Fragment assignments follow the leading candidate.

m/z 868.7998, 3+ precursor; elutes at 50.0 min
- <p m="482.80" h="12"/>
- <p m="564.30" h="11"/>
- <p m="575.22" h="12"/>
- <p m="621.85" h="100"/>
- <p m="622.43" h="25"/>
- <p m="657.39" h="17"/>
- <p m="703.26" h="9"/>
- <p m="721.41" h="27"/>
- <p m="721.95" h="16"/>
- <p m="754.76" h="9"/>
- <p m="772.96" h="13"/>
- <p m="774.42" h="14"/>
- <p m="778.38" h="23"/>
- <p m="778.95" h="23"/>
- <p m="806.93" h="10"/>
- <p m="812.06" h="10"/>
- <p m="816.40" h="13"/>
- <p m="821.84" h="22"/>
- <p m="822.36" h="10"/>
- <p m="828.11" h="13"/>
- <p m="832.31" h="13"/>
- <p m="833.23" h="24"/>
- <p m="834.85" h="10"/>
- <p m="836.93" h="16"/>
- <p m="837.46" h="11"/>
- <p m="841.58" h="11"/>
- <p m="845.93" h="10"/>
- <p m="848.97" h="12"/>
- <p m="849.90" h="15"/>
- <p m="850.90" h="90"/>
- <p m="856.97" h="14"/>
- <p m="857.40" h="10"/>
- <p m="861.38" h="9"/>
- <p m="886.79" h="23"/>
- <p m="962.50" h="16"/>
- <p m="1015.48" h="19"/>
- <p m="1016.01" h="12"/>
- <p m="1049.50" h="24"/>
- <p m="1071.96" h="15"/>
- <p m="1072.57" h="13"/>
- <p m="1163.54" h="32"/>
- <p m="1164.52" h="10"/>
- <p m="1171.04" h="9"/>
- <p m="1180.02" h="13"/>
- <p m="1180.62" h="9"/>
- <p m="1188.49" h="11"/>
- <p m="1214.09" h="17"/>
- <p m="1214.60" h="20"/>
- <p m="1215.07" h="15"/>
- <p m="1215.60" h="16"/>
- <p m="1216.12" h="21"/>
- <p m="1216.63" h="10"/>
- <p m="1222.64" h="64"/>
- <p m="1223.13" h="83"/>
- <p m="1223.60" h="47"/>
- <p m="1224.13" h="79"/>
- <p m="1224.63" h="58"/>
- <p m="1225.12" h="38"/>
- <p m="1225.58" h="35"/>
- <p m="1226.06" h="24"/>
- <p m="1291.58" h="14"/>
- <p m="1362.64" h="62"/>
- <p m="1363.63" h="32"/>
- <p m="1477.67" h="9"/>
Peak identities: 575.22 [y5]; 703.26 [y6]; 774.42 [y7]; 861.38 [y8]; 962.50 [y9]; 1049.50 [y10]; 1163.54 [y11]; 1291.58 [y12]; 1362.64 [y13]; 1477.67 [y14]; 482.80 [b3++]; 564.30 [b4++]; 621.85 [b5++]; 657.39 [b6++]; 721.41 [b7++]; 778.38 [b8++]; 821.84 [b9++]; 1015.48 [b13++]; 1071.96 [b14++]; 1180.02 [b16++]; 1216.12 [b17++]; 1224.63 [b5-H2O]; 1164.52 [y11 isotope]; 1363.63 [y13 isotope]
Ranking:
  (tmtpro)-K(tmtpro)VQYDAQNSTSAQISEAR - 0.99
Modifications: a TMTpro tag on the N-terminus and a TMTpro tag on K1; Formula: C98[13C]14H184N28[15N]4O38; Theoretical neutral mass: 2603.3800 Da; Mass error: -0.9 ppm; Bond coverage: 14 of 17; Measured neutral mass: 2603.378 Da; Residues whose order the peaks leave open: K1-Q3, S15-E16

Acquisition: Species sampled: Streptomyces formicae. Recorded for this sample: material: whole-cell biomass; medium: SFM agar; time: 5 days growth. Protease: trypsin. Tandem mass spectra were obtained on Orbitrap Eclipse by means of CID fragmentation. Fragment m/z values are accurate only to about 0.5.